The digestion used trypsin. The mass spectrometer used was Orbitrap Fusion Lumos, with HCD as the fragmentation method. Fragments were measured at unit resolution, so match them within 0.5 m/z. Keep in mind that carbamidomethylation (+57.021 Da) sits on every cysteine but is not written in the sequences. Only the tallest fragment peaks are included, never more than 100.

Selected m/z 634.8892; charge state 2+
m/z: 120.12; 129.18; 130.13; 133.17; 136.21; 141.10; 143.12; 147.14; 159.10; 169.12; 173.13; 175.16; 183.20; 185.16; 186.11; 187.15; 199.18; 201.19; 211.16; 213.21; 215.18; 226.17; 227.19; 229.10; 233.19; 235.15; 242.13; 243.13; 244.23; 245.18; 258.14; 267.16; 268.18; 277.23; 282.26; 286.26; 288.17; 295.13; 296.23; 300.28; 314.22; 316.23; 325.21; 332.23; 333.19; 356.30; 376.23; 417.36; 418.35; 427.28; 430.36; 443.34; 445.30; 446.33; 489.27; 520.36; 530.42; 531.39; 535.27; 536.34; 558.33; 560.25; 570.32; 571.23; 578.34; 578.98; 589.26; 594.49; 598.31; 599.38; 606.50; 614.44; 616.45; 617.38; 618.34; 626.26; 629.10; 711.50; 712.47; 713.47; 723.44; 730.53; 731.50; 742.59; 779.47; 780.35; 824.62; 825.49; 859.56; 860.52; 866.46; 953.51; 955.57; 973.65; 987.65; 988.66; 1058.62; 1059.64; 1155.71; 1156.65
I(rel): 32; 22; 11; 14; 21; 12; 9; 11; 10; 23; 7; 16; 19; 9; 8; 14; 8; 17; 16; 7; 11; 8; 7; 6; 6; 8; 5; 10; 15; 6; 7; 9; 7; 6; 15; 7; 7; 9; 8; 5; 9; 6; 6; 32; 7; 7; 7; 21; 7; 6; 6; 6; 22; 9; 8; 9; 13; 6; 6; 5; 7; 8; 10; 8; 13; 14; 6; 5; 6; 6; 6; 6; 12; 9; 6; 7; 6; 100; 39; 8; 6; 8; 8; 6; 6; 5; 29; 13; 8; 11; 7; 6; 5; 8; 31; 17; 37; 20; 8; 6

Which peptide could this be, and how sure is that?
LPAYLPVQLVR (prob. 99%)

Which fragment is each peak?
136.21 [immonium Y], 175.16 [y1], 183.20 [a2], 211.16 [b2], 282.26 [b3], 356.30 [y6 2+], 417.36 [a4], 427.28 [b4-H2O], 445.30 [b4], 446.33 [b4 M+1], 558.33 [b5], 578.34 [y10 2+], 614.44 [y5], 711.50 [y6], 712.47 [y6 M+1], 824.62 [y7], 825.49 [y7 M+1], 987.65 [y8], 988.66 [y8 M+1], 1058.62 [y9], 1059.64 [y9 M+1], 1155.71 [y10], 1156.65 [y10 M+1]

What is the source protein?
Ubiquitin carboxyl-terminal hydrolase (A0A913XF12), residues 318 to 328.